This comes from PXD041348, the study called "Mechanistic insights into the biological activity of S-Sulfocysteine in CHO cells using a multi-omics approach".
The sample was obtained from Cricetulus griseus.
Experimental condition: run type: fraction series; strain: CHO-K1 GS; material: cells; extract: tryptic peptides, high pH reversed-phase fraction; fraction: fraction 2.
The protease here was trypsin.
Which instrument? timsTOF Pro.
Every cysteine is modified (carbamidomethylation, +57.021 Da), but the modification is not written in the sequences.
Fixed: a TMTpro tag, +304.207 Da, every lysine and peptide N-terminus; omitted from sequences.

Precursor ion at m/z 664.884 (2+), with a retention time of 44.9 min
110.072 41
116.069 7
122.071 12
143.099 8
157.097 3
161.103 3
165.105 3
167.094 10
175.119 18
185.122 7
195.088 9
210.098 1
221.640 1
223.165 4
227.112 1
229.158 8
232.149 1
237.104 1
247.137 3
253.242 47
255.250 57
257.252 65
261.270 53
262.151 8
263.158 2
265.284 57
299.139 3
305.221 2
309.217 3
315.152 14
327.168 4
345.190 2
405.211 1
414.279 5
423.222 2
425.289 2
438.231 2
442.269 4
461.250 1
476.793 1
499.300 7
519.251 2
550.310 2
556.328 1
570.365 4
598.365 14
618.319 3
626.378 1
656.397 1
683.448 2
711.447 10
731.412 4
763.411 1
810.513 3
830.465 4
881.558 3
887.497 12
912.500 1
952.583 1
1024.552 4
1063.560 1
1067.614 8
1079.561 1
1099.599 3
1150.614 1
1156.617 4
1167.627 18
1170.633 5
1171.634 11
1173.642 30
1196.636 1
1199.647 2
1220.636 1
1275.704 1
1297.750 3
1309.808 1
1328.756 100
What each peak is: y1 at 175.119 | y2 at 262.151 | y5 at 519.251 | y6 at 618.319 | y7 at 731.412 | y8 at 830.465 | y9 at 887.497 | b1 at 442.269 | b2 at 499.300 | b3 at 598.365 | b4 at 711.447 | b5 at 810.513 | b6 at 881.558 | b7 at 952.583 | b7^2 at 476.793 | b8 at 1067.614 | a1 at 414.279 | a3 at 570.365 | a4 at 683.448 | p at 1328.756 | imm. H at 110.072
Peptide: HGVIVAADSR (confidence 0.99)
Molecular formula: C51[13C]7H98N16[15N]2O17; Theoretical neutral mass: 1327.7533 Da; Share of listed intensity explained: 34%; Bond coverage: 9 of 9; From protein: Proteasome subunit beta (Psmb5, G3HRD9); Protein positions: 69-78; Neutral mass: 1327.753 Da; Residues the ladder does not order: none